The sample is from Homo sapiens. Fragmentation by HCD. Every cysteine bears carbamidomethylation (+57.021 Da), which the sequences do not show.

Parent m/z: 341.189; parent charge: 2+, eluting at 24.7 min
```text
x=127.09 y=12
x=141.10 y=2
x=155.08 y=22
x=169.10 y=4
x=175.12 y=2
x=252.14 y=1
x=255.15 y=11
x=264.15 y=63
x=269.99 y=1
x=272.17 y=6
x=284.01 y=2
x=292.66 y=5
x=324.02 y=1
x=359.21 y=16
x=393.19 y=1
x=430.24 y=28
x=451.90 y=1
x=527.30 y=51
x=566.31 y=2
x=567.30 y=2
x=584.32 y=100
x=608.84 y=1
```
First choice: PGPASPR, probability 99%
Modifications: none; Formula: C29H48N10O9; Calculated monoisotopic mass: 680.3606 Da; Backbone bonds with an ion: 6 of 6
Assignments: 127.09 -> a2; 141.10 -> PA-CO internal; 155.08 -> b2; 169.10 -> PA internal; 175.12 -> y1; 252.14 -> b3; 255.15 -> y2-NH3; 264.15 -> y5++; 272.17 -> y2; 292.66 -> y6++; 359.21 -> y3; 430.24 -> y4; 527.30 -> y5; 566.31 -> y6-H2O; 567.30 -> y6-NH3; 584.32 -> y6